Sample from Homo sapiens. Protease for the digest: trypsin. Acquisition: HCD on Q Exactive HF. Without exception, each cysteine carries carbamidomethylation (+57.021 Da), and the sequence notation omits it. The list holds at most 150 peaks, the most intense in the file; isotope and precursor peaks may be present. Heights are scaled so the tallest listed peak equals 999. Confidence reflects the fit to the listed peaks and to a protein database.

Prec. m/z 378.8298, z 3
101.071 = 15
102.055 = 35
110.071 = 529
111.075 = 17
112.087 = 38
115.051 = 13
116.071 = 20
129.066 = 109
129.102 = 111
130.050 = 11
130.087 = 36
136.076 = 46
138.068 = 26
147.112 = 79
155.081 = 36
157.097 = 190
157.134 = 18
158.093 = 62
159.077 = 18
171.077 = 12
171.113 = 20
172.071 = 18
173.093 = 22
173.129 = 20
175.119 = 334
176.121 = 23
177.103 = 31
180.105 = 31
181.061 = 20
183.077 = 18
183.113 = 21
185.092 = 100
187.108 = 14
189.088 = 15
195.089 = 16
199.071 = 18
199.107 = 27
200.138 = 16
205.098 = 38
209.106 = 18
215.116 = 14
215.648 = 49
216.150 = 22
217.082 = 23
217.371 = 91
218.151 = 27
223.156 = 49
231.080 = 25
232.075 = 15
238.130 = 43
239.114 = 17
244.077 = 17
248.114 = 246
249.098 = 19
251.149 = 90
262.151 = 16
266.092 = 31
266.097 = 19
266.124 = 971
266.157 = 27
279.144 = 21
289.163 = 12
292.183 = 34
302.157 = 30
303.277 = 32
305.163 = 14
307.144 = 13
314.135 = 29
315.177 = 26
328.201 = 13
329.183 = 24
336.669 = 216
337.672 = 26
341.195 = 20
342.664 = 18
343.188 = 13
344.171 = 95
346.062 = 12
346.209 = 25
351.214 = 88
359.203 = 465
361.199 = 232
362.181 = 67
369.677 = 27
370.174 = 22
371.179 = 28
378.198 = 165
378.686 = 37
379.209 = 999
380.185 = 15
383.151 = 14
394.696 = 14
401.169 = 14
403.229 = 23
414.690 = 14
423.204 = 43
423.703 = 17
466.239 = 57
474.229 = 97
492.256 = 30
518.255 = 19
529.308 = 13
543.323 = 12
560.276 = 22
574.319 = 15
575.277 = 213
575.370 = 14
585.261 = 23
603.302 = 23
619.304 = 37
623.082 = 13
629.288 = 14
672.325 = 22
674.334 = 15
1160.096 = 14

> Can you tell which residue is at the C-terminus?
Arginine (R).

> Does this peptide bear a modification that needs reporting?
None to report.

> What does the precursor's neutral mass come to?
Using (m/z − 1.00728) × 3, the mass is 1133.468 Da.

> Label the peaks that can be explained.
101.07 immonium Q, 102.06 a1, 110.07 immonium H, 111.08 immonium H M+1, 112.09 immonium R-17, 136.08 immonium Y, 158.09 y1-17, 175.12 y1, 176.12 y1 M+1, 302.16 y4^2, 394.70 y6^2, 414.69 y7-17^2, 423.20 y7^2, 423.70 y7^2 M+1, 466.24 y3, 603.30 y4, 674.33 y5

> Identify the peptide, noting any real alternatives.
ECGNAHYQR
ID confidence: 99%

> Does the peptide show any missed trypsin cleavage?
Count: 0.

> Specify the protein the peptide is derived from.
Peptidyl-prolyl cis-trans isomerase FKBP8 (FKBP8, Q14318), residues 226 to 234.

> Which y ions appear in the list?
y1, y3, y4, y5, y6 and y7.

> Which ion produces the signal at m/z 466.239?
The signal at m/z 466.239 corresponds to y3, namely the last 3 residues (YQR), charge 1+.